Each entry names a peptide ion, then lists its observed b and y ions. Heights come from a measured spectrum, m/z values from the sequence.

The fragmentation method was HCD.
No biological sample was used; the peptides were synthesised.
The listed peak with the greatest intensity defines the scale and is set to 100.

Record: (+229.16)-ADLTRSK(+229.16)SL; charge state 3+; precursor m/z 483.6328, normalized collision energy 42
132.1019 5 y1
219.1339 5 y2
301.2073 10 b1
393.7372 7 b5++
410.2661 3 y5++
416.2343 100 b2
437.2532 3 b6++
460.7899 19 y6++
517.3320 39 y7++
529.3184 32 b3
574.8455 9 y8++
576.3918 10 y3
630.3660 13 b4
659.3982 31 b8++
663.4238 22 y4
873.4991 5 b6

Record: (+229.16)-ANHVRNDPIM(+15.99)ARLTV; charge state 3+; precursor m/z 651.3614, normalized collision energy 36
219.1339 1 y2
276.6582 3 b3++
301.2073 1 b1
404.2430 3 b5++
415.2502 1 b2
461.2644 2 b6++
518.7779 100 b7++
552.3091 4 b3
559.3562 1 y5
567.3043 1 b8++
623.8463 3 b9++
651.3533 48 y11++
867.4752 3 b13++
916.5284 10 y8

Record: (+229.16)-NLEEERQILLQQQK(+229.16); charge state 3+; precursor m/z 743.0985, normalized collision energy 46
344.2131 96 b1
376.2757 100 y1
457.2972 38 b2
500.7667 29 b6++
504.3343 34 y2
564.7960 12 b7++
586.3398 89 b3
621.3380 8 b8++
632.3929 12 y3
715.3824 58 b4
760.4515 11 y4
798.4514 10 b11++
844.4250 45 b5
1000.5261 18 b6

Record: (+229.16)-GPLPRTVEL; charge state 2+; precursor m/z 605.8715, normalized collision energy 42
132.1019 7 y1
261.1445 3 y2
287.1917 29 b1
375.7448 23 b5++
384.2444 7 b2
426.2687 9 b6++
475.8029 7 b7++
497.3285 100 b3
540.3242 15 b8++
594.3813 3 b4
617.3617 2 y5
714.4145 16 y6
827.4985 1 y7
924.5513 14 y8